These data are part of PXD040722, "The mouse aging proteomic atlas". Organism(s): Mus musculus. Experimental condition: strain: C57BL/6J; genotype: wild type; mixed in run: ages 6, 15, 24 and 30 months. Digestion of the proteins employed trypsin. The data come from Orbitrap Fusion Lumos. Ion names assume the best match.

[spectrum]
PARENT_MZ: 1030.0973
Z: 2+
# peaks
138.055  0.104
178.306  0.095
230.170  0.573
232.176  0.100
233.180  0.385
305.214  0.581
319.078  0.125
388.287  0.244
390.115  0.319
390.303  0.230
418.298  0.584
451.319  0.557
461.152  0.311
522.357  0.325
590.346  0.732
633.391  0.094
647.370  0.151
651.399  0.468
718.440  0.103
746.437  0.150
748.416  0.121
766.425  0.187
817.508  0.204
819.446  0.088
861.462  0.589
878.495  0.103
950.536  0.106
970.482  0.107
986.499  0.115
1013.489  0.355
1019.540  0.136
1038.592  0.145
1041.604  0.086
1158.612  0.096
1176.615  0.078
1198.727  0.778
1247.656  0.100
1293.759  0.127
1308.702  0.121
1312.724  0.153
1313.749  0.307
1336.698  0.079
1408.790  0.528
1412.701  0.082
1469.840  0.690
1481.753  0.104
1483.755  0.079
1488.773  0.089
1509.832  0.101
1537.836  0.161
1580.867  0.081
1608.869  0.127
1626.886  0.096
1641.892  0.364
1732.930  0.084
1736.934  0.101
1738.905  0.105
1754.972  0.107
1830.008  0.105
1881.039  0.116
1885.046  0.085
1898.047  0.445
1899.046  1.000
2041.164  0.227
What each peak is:
| m/z | ion |
|---|---|
| 451.32 | y1 +K(tmtpro) |
| 522.36 | y2 +A |
| 651.40 | y3 +E |
| 766.43 | y4 +D |
| 1198.73 | y5 +K(tmtpro) |
| 1313.75 | y6 +D |
| 1469.84 | y8 +GV |
| 1641.89 | y10 +GD |
| 418.30 | b1 +(tmtpro)-L |
| 590.35 | b3 +GD |
| 647.37 | b4 +G |
| 746.44 | b5 +V |
| 861.46 | b6 +D |
| 1293.76 | b7 +K(tmtpro) |
| 1408.79 | b8 +D |
| 1537.84 | b9 +E |
| 1608.87 | b10 +A |
| 633.39 | y3-H2O |
| 748.42 | y4-H2O |
| 390.30 | a1 |
| 718.44 | a5 |
| 1509.83 | a9 |
| 1580.87 | a10 |
| 305.21 | whole tag |
Sequences that fit:
1. (tmtpro)-LGDGVDK(tmtpro)DEAK(tmtpro) [0.99]
Formula: C71[13C]21H154N16[15N]6O29
Calculated monoisotopic mass: 2058.1779 Da
Cleavages seen: 9 of 10
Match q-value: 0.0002
Source protein: Cytochrome c oxidase assembly factor 7 (Coa7, Q921H9)
Position in protein: 196-206
Species: Mus musculus